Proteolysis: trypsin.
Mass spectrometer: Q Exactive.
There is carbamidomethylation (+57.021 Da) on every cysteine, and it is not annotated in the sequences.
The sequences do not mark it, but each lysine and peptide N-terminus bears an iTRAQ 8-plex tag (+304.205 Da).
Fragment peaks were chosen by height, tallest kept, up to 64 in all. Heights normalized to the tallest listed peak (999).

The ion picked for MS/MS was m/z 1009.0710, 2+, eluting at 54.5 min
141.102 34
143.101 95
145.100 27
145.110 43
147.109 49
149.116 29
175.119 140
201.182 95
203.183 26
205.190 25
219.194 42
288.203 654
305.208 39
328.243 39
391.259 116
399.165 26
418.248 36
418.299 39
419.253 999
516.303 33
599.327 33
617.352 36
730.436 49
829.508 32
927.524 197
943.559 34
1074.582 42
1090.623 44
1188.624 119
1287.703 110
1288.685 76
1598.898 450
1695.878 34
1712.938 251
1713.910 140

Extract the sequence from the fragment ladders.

The neutral mass calculated from the precursor m/z 1009.0710 and charge 2+ is 2016.127 Da.

y series, reading in from the C-terminus, initial value water plus a proton (19.018):
y1 175.119: +156.101 = R
y2 288.203: +113.084 = L/I
y 927.524: +639.321 = unidentified residues
y 1074.582: +147.058 = F
y 1188.624: +114.042 = N
y 1287.703: +99.079 = V
y 1598.898: +311.195 = unidentified residues
Gap between the last y ion and the whole peptide (MH+): 418.24 = N with the terminal +304.21

Reading the b ions from the N-terminus, with a proton (1.007) as the start:
b1 419.253: +418.246 = N with the terminal +304.21
b2 516.303: +97.050 = P
b3 617.352: +101.049 = T
b4 730.436: +113.084 = L/I
b5 829.508: +99.072 = V
b6 943.559: +114.051 = N
b7 1090.623: +147.064 = F

What the steps support is NPTLVNF<639.321>LR; they leave the rest open. Read L as L or I.

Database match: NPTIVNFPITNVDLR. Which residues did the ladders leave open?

- PITNVD: calculated 639.323, observed 639.321
Whole peptide: calculated 2016.131 Da, measured 2016.127.

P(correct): 99%
What each peak is: 419.253 b1 | 288.203 y2 | 1598.898 y14 | 1712.938 b13-17 | 927.524 y8 | 175.119 y1 | 1188.624 y10 | 391.259 a1 | 1287.703 y11 | 730.436 b4 | 1090.623 b7 | 1074.582 y9 | 617.352 b3 | 943.559 b6 | 516.303 b2 | 599.327 y5-17 | 829.508 b5